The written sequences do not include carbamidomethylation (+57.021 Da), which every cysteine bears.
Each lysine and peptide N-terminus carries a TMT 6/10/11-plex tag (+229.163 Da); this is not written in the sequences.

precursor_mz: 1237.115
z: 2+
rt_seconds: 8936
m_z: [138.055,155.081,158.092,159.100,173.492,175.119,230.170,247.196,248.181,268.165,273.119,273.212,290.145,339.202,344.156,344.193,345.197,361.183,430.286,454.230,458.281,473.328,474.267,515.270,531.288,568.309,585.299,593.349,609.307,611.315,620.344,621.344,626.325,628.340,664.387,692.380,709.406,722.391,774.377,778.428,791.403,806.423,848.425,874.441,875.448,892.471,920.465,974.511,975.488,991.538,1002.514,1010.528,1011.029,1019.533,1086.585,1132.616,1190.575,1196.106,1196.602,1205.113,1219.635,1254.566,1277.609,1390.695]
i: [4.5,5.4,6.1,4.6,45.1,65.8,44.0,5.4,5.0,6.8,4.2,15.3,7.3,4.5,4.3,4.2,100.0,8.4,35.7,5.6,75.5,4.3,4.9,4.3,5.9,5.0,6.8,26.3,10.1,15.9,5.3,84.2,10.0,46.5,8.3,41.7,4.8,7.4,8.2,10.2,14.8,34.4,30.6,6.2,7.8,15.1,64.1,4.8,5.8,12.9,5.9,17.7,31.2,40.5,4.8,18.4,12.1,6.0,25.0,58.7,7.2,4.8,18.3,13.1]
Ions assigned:
int PG: 155.081
y1-NH3: 158.092
y1: 175.119
tag ion: 230.170
int PGI: 268.165
y2-NH3: 273.119
y2: 290.145
int PGIA: 339.202
y3-NH3: 344.156
b1: 345.197
y3: 361.183
a2: 430.286
int PGIAD: 454.230
b2: 458.281
y4: 474.267
y5: 531.288
a3: 593.349
y6-NH3: 611.315
b3: 621.344
y6: 628.340
a4: 664.387
b4: 692.380
y7-NH3: 774.377
a5: 778.428
y7: 791.403
b5: 806.423
y8-CH4SO: 874.441
a6: 892.471
b6: 920.465
y9-CH4SO: 975.488
a7: 991.538
b7-NH3: 1002.514
b7: 1019.533
b8: 1132.616
y12-CH4SO: 1190.575
precursor-CH4SO 2+: 1205.113
y12: 1254.566
y13-CH4SO: 1277.609
y14-CH4SO: 1390.695
First choice: DLYANNVLSGGTTM[+15.9949]YPGIADR
Estimated confidence: 99%
Close rivals: none in contention
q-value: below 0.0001

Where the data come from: Sample organism: Sus scrofa domesticus. Proteins were proteolysed with trypsin. Fragmentation was carried out by HCD, with Orbitrap Fusion as the instrument.